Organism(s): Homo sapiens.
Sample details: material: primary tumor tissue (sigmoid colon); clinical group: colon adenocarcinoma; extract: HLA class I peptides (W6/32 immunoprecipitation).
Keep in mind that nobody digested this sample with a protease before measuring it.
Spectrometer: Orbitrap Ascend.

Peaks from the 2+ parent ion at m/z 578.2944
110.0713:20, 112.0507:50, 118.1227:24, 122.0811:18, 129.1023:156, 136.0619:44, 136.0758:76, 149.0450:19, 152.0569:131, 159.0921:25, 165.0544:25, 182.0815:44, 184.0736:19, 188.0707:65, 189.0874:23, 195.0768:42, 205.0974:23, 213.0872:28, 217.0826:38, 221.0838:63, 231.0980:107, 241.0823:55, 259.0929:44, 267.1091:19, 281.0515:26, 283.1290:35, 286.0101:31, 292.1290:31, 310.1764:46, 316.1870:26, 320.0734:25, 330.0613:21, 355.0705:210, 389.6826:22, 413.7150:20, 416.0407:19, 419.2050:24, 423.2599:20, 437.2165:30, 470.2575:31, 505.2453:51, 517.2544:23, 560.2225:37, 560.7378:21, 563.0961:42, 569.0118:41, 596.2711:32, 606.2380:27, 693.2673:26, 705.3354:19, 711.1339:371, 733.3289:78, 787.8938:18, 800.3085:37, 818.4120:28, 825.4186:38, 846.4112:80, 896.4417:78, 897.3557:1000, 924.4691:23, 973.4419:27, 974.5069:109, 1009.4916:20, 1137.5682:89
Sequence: SELHEHLKY (0.99)
Mods: none | Precursor mass error: +1.9 ppm | From protein: Rho GTPase-activating protein 8 (ARHGAP8, P85298) | Organism: Homo sapiens | Measured neutral mass: 1154.574 Da | Order not shown by the fragments: S1-E2, H4-E5
Assigned peaks: immonium H at 110.0713 | immonium Y at 136.0758 | y1 at 182.0815 | a2 at 189.0874 | b2 at 217.0826 | y2 at 310.1764 | y6++ at 413.7150 | y3 at 423.2599 | y7++ at 470.2575 | b5 at 596.2711 | a6 at 705.3354 | b6 at 733.3289 | a7 at 818.4120 | b7 at 846.4112 | b8 at 974.5069